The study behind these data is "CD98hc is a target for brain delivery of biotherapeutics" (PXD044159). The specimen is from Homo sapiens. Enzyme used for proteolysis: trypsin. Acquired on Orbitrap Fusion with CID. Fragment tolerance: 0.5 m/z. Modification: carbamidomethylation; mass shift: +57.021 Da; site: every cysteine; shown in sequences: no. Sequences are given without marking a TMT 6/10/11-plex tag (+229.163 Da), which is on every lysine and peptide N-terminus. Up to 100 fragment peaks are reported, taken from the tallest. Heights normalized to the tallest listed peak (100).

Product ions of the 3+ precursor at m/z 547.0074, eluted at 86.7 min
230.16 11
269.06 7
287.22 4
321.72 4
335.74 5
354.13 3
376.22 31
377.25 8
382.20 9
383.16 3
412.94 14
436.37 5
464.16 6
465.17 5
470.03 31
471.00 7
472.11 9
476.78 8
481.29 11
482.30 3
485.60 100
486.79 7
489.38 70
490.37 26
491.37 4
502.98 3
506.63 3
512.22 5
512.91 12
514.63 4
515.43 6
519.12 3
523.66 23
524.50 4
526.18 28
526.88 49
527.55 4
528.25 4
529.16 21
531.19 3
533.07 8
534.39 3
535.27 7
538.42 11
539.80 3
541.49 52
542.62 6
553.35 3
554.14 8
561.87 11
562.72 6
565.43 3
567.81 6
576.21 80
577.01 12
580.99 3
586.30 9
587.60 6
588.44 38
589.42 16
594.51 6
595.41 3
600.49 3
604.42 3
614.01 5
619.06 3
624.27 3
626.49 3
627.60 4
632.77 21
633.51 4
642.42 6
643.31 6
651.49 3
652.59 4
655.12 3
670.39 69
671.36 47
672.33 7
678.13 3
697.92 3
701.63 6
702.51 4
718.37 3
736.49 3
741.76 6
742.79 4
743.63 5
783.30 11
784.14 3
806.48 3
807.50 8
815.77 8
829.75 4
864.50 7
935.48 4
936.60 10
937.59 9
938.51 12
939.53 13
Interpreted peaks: [(376.22, "y1"), (489.38, "y2"), (588.44, "y3"), (485.60, "y7++"), (554.14, "y8++"), (670.39, "b4"), (412.94, "b6++"), (938.51, "b7"), (470.03, "b7++"), (526.18, "b8++"), (576.21, "b9++"), (632.77, "b10++"), (490.37, "y2 iso1"), (589.42, "y3 iso1")]
Proposed sequence: FVGHPGNLVIK
Estimated probability: 0.99
Molecular formula: C72[13C]8H129N17[15N]2O17
Monoisotopic mass: 1638.0023 Da
Error: -1.2 ppm
Matched intensity: 46%
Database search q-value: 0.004
Taxon: Homo sapiens
Precursor neutral mass: 1638.000 Da
Cleavage: one end was not made by the enzyme
Order not shown by the fragments: F1-G3, P5-G6